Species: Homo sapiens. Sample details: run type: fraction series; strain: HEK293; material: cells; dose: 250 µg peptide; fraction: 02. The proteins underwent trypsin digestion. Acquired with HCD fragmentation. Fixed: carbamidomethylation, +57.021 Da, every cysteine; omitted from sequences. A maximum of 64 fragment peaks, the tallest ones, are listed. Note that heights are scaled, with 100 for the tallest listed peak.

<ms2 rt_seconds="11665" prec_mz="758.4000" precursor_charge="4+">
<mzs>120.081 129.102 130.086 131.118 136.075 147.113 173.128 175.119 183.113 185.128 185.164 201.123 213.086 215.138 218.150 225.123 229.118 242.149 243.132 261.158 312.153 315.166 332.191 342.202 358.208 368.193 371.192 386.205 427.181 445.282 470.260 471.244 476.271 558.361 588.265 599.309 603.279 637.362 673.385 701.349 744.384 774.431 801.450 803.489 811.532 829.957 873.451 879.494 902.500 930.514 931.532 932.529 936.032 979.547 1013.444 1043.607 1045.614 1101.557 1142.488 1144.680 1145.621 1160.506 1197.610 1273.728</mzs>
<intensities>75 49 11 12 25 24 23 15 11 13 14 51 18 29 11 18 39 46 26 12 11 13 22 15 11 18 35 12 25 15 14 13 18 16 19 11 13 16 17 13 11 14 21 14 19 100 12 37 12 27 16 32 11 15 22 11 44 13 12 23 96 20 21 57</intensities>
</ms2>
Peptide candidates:
1. ELASQPDVDGFLVGGASLKPEFVDIINAK as its M+1 isotope [0.85]
Mods: none | Calculated monoisotopic mass: 3028.5757 Da | Bond coverage: 13 of 28 | Protein match: Triosephosphate isomerase (TPI1, P60174) | Residues the ladder does not order: E1-L2, A3-F11, G15-L18, P20-V23
Fragment matches:
147.11  y1
218.15  y2
332.19  y3
445.28  y4
558.36  y5
673.39  y6
1145.62  y10
1273.73  y11
637.36  y11(2+)
801.45  y15(2+)
829.96  y16(2+)
879.49  y17(2+)
936.03  y18(2+)
243.13  b2
129.10  y1-H2O
130.09  y1-NH3
201.12  y2-NH3
315.17  y3-NH3
902.50  y8-NH3
225.12  b2-H2O
1142.49  b11-NH3
215.14  a2
185.13  int(LA)
213.09  int(PD)
229.12  int(DI)
261.16  int(FL)
312.15  int(PDV)
342.20  int(DII)
427.18  int(PDVD)
588.27  int(PEFVD)
701.35  int(PEFVDI)
120.08  immonium F